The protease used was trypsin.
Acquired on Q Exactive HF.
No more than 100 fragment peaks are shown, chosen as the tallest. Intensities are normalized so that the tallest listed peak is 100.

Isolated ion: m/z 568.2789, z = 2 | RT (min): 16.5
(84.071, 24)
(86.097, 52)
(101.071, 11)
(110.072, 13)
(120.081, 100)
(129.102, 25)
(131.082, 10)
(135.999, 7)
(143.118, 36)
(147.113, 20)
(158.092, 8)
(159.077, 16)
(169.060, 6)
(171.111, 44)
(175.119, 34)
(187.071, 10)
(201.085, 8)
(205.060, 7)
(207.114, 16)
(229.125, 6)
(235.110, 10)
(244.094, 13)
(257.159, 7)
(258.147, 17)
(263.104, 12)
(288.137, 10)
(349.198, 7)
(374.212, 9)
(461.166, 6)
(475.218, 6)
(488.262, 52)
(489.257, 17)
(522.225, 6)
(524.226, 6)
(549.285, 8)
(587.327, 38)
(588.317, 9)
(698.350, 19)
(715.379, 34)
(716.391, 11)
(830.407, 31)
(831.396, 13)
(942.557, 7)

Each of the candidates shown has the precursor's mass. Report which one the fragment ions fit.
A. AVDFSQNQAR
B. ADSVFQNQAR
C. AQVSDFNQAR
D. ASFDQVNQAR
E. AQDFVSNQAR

The answer is D. Matched b and y ions: 4 for A, 4 for B, 3 for C, 7 for D and 3 for E.

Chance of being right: 0.99
Peaks accounted for:
| m/z | ion |
|---|---|
| 101.071 | immonium Q |
| 120.081 | immonium F |
| 131.082 | a2 |
| 158.092 | y1-NH3 |
| 159.077 | b2 |
| 175.119 | y1 |
| 207.114 | int. SF-CO |
| 235.110 | int. SF |
| 244.094 | int. DQ |
| 263.104 | int. FD |
| 288.137 | b3-H2O |
| 374.212 | y3 |
| 488.262 | y4 |
| 587.327 | y5 |
| 698.350 | y6-NH3 |
| 715.379 | y6 |
| 830.407 | y7 |